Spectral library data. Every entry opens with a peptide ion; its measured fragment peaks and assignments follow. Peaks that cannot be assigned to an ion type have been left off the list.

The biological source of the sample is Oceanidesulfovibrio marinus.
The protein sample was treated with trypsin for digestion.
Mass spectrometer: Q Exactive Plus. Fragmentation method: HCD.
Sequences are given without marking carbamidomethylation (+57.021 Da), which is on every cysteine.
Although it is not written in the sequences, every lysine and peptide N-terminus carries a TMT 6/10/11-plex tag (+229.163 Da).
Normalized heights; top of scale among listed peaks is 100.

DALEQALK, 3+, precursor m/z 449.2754
101.0713	18	immonium Q
102.0553	25	immonium E
230.1698	25	whole tag
245.1829	5	y2²⁺
345.1964	10	b1
359.2493	2	y1-NH3
376.2749	100	y1
388.2387	5	a2
416.2322	41	b2
489.3588	56	y2
529.3173	64	b3
560.3961	30	y3
630.3651	5	a4
658.3599	40	b4
671.4283	6	y4-NH3
688.4537	3	y4
786.4189	14	b5
857.4542	7	b6
Chance of being right: 99%

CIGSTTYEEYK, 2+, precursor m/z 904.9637
136.0754	8	immonium Y
230.1698	100	whole tag
362.2048	20	a1
376.2747	57	y1
390.1998	94	b1
475.2892	20	a2
503.2843	44	b2
539.3380	49	y2
560.3046	18	b3
619.3450	5	a4
629.3258	2	b4-H2O
647.3378	16	b4
650.3709	2	y3-H2O
668.3806	29	y3
720.3879	3	a5
730.3766	3	b5-H2O
748.3846	12	b5
797.4236	14	y4
821.4397	2	a6
831.4255	3	b6-H2O
849.4334	12	b6
895.9561	36	precursor-H2O²⁺
960.4841	15	y5
984.5001	2	a7
994.4866	4	b7-H2O
1012.4893	9	b7
1061.5321	16	y6
1141.5391	16	b8
1162.5800	11	y7
1242.5923	2	a9
1249.6169	10	y8
1270.5800	18	b9
1288.6184	3	y9-H2O
1306.6359	37	y9
1405.6477	3	a10
1419.7197	19	y10
1433.6428	8	b10
Chance of being right: 99%

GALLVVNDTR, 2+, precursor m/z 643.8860
112.0872	4	immonium R-NH3
158.0921	7	y1-NH3
175.1187	29	y1
230.1698	45	whole tag
259.1399	4	y2-NH3
276.1660	100	y2
287.1906	3	b1
329.1447	3	int. VND
330.2336	3	a2
358.2277	9	b2
471.3123	9	b3
584.3964	13	b4
635.3756	6	precursor-NH3²⁺
683.4634	13	b5
703.3727	3	y6
782.5312	6	b6
1011.6026	25	b8
Chance of being right: 99%